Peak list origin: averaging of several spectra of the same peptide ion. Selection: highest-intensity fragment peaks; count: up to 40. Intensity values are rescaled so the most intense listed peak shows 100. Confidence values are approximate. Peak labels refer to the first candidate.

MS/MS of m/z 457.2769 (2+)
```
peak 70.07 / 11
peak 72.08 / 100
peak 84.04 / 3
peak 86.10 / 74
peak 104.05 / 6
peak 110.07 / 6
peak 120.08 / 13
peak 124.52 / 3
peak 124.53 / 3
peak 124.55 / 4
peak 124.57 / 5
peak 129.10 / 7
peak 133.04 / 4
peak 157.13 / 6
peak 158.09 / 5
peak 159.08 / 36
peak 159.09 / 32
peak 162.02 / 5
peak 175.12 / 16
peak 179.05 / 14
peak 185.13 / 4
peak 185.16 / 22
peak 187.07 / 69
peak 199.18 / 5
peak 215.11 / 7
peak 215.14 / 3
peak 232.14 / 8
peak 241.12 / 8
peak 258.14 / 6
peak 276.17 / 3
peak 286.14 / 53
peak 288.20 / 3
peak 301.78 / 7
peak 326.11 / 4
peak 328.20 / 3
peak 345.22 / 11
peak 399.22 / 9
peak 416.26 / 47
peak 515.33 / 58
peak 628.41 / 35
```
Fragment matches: 175.12 is y1 +R | 232.14 is y2 +G | 345.22 is y3 +I | 416.26 is y4 +A | 515.33 is y5 +V | 628.41 is y6 +L | 187.07 is b2 +DA | 286.14 is b3 +V | 399.22 is b4 +L | 158.09 is y1-NH3 | 215.11 is y2-NH3 | 328.20 is y3-NH3 | 159.08 is a2 | 258.14 is a3 | 157.13 is int(AI-CO) | 185.13 is int(AI) | 72.08 is immonium V | 86.10 is immonium L/I
Plausible peptides:
1) DAVLVAIGR [99%]
Modified residues: none
Intensity explained: 76%
Bonds covered: 7 of 8
Taxon: Escherichia coli

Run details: The origin of the sample is Escherichia coli. Fragment ions were generated by HCD.